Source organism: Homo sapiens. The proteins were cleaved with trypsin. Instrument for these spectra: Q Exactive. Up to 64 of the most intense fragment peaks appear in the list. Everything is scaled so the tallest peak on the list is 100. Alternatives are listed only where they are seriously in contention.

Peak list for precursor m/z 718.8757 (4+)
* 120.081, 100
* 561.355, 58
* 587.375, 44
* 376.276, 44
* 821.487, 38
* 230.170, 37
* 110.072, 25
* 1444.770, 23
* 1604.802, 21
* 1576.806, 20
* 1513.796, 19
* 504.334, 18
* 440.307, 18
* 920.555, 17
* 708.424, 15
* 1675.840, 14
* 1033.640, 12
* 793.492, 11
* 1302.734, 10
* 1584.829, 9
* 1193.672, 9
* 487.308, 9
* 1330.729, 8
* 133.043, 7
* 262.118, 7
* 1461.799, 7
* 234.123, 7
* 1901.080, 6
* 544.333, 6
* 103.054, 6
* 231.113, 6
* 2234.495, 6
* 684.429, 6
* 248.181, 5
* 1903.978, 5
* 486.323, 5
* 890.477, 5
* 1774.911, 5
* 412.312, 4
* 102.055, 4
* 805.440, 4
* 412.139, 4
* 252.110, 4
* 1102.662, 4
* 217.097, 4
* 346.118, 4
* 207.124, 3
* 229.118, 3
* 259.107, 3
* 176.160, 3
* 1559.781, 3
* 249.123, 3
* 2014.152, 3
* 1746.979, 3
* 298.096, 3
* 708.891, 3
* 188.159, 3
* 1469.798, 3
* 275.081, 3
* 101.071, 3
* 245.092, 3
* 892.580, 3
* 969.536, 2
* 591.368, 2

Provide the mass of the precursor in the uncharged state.
Computed: 2871.474 Da. Method: (m/z − 1.00728) × 4.

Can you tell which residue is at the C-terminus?
The residue is lysine (K).

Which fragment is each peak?
376.276: y1 +K[TMT6plex] | 504.334: y2 +Q | 561.355: y3 +G | 708.424: y4 +F | 969.536: y6 +FN | 440.307: b2 +[TMT6plex]-PL | 587.375: b3 +F | 684.429: b4 +P | 821.487: b5 +H | 920.555: b6 +V | 1033.640: b7 +L | 1193.672: b8 +C[Carbamidomethyl] | 1330.729: b9 +H | 1444.770: b10 +N | 1604.802: b11 +C[Carbamidomethyl] | 1675.840: b12 +A | 1774.911: b13 +V | 486.323: y2-H2O | 487.308: y2-NH3 | 544.333: y3-NH3 | 805.440: y5-NH3 | 412.312: a2 | 793.492: a5 | 1302.734: a9 | 1576.806: a11 | 229.118: internal VE | 234.123: internal FN-CO | 252.110: internal HN | 262.118: internal FN | 275.081: internal NC[Carbamidomethyl] | 298.096: internal C[Carbamidomethyl]H | 346.118: internal NC[Carbamidomethyl]A | 412.139: internal C[Carbamidomethyl]HN | 101.071: immonium Q | 102.055: immonium E | 110.072: immonium H | 120.081: immonium F | 133.043: immonium C(cam) | 230.170: intact tag

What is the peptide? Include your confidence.
[TMT6plex]-PLFPHVLC[Carbamidomethyl]HNC[Carbamidomethyl]AVEFNFGQK[TMT6plex]
How sure: very high, 99%

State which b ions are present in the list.
b2, b3, b4, b5, b6, b7, b8, b9, b10, b11, b12 and b13.

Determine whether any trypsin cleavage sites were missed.
It has none.